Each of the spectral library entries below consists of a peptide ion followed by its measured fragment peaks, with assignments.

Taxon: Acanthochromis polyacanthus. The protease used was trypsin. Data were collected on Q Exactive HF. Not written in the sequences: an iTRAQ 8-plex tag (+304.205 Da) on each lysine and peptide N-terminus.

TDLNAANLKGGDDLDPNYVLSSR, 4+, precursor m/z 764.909
101.07 12
102.06 8
104.05 10
110.07 54
129.10 8
136.08 45 imm(Y)
139.09 25
141.09 8
141.10 24
143.10 46
145.11 37
147.11 31
149.12 26
157.10 13
160.09 14
161.11 37
162.09 22
165.12 17
166.10 19
167.08 8
175.12 49 y(1)
186.09 8
187.09 18
188.11 12
201.12 10
201.18 100
203.18 20
205.19 36
212.10 33
219.19 91
221.19 10
223.20 35
259.09 9
305.21 42 cleaved tag
323.22 14
349.18 17 y(3)
359.24 8
375.16 10 internal-PNY
404.28 24
410.23 10
418.30 18
429.21 8
451.32 48
462.27 45 y(4)
468.25 13 y(8)^2+
503.35 8
521.28 42 b(2)
561.34 38 y(5)
565.36 12
634.37 16 b(3)
676.88 11
680.34 9
724.40 24 y(6)
748.41 28 b(4)
788.48 8
819.45 14 b(5)
823.40 10
838.44 12 y(7)
890.48 19 b(6)
918.47 11 y(8)-17
935.50 66 y(8)
1004.53 17 b(7)
1005.51 13
1062.06 9
Match probability: 0.99

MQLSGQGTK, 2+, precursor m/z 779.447
101.07 4 imm(Q)
139.09 19
141.09 8
141.10 18
143.10 38
145.11 37
147.11 26
149.12 20
157.10 6
159.10 4
160.09 5
161.11 13
165.12 8
188.11 5
188.15 4
201.18 100
203.18 16
205.19 34
219.19 73
221.19 10
223.20 26
251.14 4
305.21 26 cleaved tag
346.13 7
376.24 5
388.28 4
408.25 12 a(1)
435.25 4
436.25 56 b(1)
451.32 26 y(1)
489.26 4
536.32 9 a(2)
552.36 6 y(2)
564.31 45 b(2)
609.39 18 y(3)
649.40 9 a(3)
677.39 27 b(3)
746.41 6 b(4)-18
764.43 12 b(4)
794.47 11 y(5)
821.44 4 b(5)
881.50 21 y(6)
949.50 15 b(6)
994.58 11 y(7)
1006.53 7 b(7)
1089.56 5 b(8)-18
1105.61 7 y(8)-17
1106.59 4
1107.57 7 b(8)
1122.64 11 y(8)
1125.58 5
1235.67 6
1236.66 7
1252.64 5
1253.68 52
1335.67 4
1337.67 4
1339.70 11
1396.76 4
1409.75 4
1410.76 4
1413.78 8
1414.76 5
1417.78 5
Match probability: 0.99

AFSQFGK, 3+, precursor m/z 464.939
101.07 3 imm(Q)
102.06 2
103.05 2
105.07 1
136.08 3
139.09 5
141.09 2
141.10 3
143.10 6
145.11 6
147.11 4
149.12 4
153.11 4
157.10 2
157.13 2
160.09 4
161.11 5
162.09 2
163.10 3
165.12 2
166.10 2
175.12 1
201.18 14
203.18 3
205.19 6
216.10 2
217.10 2
219.19 11
221.13 2
221.19 2
223.20 5
231.11 2
249.12 2
290.15 1
305.21 6 cleaved tag
322.24 1
350.87 4
368.89 16
376.25 19 b(1)
386.90 2
392.83 2
410.84 9
419.25 12
420.25 1
428.85 100
446.86 44
451.32 13 y(1)
452.28 2
495.32 3 a(2)
508.34 13 y(2)
523.32 8 b(2)
538.33 2
562.35 2
566.32 4
580.36 3
592.34 4 b(3)-18
610.35 2 b(3)
627.37 1
649.36 3
655.40 4 y(3)
667.36 1
720.40 2 b(4)-18
727.42 2
738.41 3 b(4)
Match probability: 0.99

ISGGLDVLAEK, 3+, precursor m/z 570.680
139.09 19
141.10 19
143.10 41
145.11 31
147.11 23
149.12 20
157.10 16
157.13 6
161.11 15
172.07 7
173.09 5
185.13 5
187.11 7
201.18 82
202.08 7 internal-SGG
203.18 22
205.19 24
219.19 80
221.19 19
223.20 24
305.21 38 cleaved tag
390.30 5 a(1)
418.29 100 b(1)
430.19 7
434.25 6
451.32 62 y(1)
508.34 69
517.36 6
531.38 51
549.28 5
562.34 16 b(3)
580.36 32 y(2)
607.41 6
619.37 17 b(4)
630.45 7
644.46 52
651.39 40 y(3)
652.41 6
694.43 6
748.37 7
757.55 8
764.49 6 y(4)
847.48 88 b(6)
946.54 30 b(7)
Match probability: 0.99

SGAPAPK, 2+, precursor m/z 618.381
139.09 9
141.09 15
141.10 22
143.10 29
145.10 3
145.11 24
147.11 33
149.12 9
159.10 9
160.09 17
161.11 9
162.10 3
163.10 21
165.12 12
166.10 5
169.10 3
188.11 3
201.18 100
203.18 30
205.19 15
219.19 61
221.19 26
223.20 11
244.17 3
259.16 4
284.18 5
305.21 17 cleaved tag
330.18 5
374.23 20
392.24 25 b(1)
431.25 5 b(2)-18
448.26 3
449.26 28 b(2)
451.31 11 y(1)
461.30 3
492.31 34 a(3)
493.30 4
498.27 8
502.29 8 b(3)-18
520.30 74 b(3)
545.27 3
547.37 4
548.37 96 y(2)
627.33 3
660.39 12 a(5)
688.39 46 b(5)
713.36 5
716.46 38 y(4)
787.49 3 y(5)
802.47 3
803.45 3
844.51 10 y(6)
913.54 3
931.55 66
1017.56 13
1071.62 4
1073.62 3
1091.65 4
1093.65 3
1095.66 4
Match probability: 0.99